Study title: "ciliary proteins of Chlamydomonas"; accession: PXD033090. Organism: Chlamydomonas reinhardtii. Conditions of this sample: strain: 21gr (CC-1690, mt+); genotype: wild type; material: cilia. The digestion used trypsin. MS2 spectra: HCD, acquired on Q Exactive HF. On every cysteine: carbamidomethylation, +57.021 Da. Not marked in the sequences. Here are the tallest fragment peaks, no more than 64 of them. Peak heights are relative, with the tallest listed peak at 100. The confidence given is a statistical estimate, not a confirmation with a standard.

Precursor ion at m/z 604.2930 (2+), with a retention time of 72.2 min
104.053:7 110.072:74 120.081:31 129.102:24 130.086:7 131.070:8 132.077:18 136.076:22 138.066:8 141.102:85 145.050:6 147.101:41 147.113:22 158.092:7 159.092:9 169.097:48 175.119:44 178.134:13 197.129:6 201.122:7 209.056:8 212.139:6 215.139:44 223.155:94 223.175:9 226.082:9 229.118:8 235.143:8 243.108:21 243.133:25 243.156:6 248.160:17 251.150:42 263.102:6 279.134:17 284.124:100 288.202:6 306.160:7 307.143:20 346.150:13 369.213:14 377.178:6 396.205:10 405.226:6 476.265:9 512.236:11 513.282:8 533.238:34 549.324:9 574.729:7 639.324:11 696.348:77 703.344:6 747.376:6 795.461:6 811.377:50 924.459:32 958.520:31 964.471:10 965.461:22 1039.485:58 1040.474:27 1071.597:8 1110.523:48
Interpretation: PADLDGYAVMR
Certainty: very high
Elemental formula: C52H82N14O17S
Backbone bonds with an ion: 10 of 10
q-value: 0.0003
Protein match: AAA+ ATPase domain-containing protein (CHLRE_02g107350v5, A0A2K3E2Q0)
Taxon: Chlamydomonas reinhardtii
Neutral mass: 1206.571 Da
Order not shown by the fragments: none
Peak identities:
mz,ion
104.053,Imm-M
136.076,Imm-Y
141.102,a2
158.092,y1-17
169.097,b2
175.119,y1
201.122,DL-28 internal
229.118,DL internal
284.124,b3
306.160,y2
405.226,y3
476.265,y4
512.236,b5
639.324,y5
696.348,y6
811.377,y7
924.459,y8
1039.485,y9
1110.523,y10